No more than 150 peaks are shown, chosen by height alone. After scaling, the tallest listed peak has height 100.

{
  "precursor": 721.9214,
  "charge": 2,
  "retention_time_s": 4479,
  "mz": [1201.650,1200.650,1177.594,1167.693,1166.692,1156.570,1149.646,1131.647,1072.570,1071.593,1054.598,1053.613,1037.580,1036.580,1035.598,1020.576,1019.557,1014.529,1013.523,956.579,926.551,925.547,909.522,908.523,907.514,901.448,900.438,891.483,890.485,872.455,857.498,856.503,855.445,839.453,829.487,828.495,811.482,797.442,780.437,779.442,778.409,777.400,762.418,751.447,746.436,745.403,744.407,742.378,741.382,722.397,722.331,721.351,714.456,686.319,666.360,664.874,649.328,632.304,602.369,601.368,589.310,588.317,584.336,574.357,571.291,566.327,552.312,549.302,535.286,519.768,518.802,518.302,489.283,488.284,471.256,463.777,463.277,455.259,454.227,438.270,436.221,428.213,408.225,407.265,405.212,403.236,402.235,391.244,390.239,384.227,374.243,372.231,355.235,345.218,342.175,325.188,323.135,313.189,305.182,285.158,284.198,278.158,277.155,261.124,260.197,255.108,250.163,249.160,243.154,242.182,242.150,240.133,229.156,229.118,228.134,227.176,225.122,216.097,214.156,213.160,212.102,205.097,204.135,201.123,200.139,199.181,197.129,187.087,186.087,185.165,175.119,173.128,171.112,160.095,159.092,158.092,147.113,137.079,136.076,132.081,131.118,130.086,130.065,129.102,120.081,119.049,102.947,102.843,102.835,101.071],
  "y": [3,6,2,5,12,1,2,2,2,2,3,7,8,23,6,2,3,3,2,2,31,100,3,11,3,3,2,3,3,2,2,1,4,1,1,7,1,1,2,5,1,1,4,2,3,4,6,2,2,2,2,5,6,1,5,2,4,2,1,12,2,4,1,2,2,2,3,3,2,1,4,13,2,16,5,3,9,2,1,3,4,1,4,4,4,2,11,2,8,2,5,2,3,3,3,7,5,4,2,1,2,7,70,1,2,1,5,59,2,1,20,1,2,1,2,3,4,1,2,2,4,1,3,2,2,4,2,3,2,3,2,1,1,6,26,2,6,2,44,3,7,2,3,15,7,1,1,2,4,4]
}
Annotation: 101.071 = Imm-Q; 129.102 = y1-18; 130.086 = y1-17; 136.076 = Imm-Y; 137.079 = Imm-Y isotope; 147.113 = y1; 199.181 = int(LI-28); 200.139 = int(NL-28); 212.102 = int(PN); 214.156 = int(IQ-28); 227.176 = int(LI); 228.134 = int(NL); 242.150 = int(IQ); 243.154 = int(IQ) isotope; 249.160 = a2; 250.163 = a2 isotope; 260.197 = y2; 277.155 = b2; 278.158 = b2 isotope; 325.188 = int(PNL); 342.175 = int(LNN); 355.235 = int(LIQ); 372.231 = b3-18; 374.243 = y3; 390.239 = b3; 391.244 = b3 isotope; 438.270 = int(PNLL); 455.259 = int(NLLN); 463.277 = y8^2; 463.777 = y8^2 isotope; 471.256 = y4-17; 488.284 = y4; 489.283 = y4 isotope; 518.302 = b4; 552.312 = int(PNLLN); 584.336 = y5-17; 601.368 = y5; 602.369 = y5 isotope; 666.360 = int(PNLLNN); 714.456 = y6; 828.495 = y7; 908.523 = y8-17; 909.522 = y8-17 isotope; 925.547 = y8; 926.551 = y8 isotope; 1036.580 = y9-17; 1037.580 = y9-17 isotope; 1053.613 = y9; 1166.692 = y10; 1167.693 = y10 isotope
Interpretation: YLIQPNLLNNLK
Reliability: secure
Close rivals: n/a
Error: -0.7 ppm; Share of listed intensity explained: 66%; Backbone bonds with an ion: 10 of 11; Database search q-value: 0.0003; From protein: Uncharacterized protein (PBR_2486, D8DZC6); Position in protein: 706-717; Precursor neutral mass: 1441.828 Da; Stretches of unproven order: Y1-L2

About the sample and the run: Species of origin: Segatella baroniae B14. The sample: strain: B14; material: cells; medium: M2-B. Enzyme: trypsin. Setup: Q Exactive HF, HCD.